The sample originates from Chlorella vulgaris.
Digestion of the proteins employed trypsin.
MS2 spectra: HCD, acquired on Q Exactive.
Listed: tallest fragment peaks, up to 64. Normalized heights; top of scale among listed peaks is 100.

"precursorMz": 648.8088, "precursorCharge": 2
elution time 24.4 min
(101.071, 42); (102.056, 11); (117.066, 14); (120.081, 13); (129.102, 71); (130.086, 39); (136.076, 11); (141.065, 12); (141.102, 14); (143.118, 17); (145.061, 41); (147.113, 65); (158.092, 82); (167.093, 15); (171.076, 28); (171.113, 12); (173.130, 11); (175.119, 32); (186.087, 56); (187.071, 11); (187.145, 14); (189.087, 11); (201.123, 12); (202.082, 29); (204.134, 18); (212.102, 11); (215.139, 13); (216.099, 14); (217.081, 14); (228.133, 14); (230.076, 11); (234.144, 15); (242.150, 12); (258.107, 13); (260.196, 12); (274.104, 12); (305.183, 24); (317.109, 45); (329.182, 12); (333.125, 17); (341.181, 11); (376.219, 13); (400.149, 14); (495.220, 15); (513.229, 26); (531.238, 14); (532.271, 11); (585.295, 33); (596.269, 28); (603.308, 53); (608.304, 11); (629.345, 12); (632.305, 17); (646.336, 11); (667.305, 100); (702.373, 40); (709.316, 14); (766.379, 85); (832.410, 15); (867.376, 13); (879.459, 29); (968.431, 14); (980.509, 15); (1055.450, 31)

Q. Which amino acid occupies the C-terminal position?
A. Lysine [K].

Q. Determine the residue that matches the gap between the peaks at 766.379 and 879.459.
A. The interval measures 113.080 and matches leucine or isoleucine (L/I), residue mass 113.084.

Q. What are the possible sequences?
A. SGGDTLVANM(ox)TSK - confident

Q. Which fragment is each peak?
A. 147.11 y1 | 234.14 y2 | 596.27 y5 | 667.31 y6 | 766.38 y7 | 879.46 y8 | 980.51 y9 | 145.06 b2 | 202.08 b3 | 317.11 b4 | 531.24 b6 | 129.10 y1-18 | 130.09 y1-17 | 532.27 y5-64 | 603.31 y6-64 | 702.37 y7-64 | 400.15 b5-18 | 513.23 b6-18 | 117.07 a2 | 230.08 int GGD | 274.10 int GDT | 333.13 int ANM(ox)

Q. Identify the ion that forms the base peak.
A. For m/z 667.305, the assignment is y6: the last 6 residues (ANMTSK), charge 1+.

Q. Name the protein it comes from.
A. C-factor (D9Q98_005997, A0A9D4TWZ8), residues 135 to 147.

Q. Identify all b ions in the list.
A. b2, b3, b4 and b6.

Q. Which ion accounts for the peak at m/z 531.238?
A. The identity of the m/z 531.238 peak is b6: the first 6 residues (SGGDTL), charge 1+.